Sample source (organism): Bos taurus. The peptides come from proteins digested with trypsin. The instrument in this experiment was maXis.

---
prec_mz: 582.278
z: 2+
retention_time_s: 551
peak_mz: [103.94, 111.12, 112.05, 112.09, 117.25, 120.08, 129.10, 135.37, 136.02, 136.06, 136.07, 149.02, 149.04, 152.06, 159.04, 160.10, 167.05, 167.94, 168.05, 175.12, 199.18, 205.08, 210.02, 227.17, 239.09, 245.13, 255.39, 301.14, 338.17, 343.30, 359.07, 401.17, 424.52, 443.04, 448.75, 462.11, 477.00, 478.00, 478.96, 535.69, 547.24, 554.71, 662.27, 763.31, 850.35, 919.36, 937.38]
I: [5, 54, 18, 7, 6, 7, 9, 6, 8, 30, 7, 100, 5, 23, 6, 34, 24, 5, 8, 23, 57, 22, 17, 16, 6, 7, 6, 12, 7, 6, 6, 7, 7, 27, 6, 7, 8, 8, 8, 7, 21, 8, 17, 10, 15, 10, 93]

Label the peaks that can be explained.
y1 175.12
y4 547.24
y5 662.27
y6 763.31
y7 850.35
y8 937.38
b2 227.17
y3-NH3 401.17
y8-H2O 919.36
a2 199.18
immonium R-NH3 112.09

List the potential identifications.
LLSSTDENER
Certainty: confident, 99%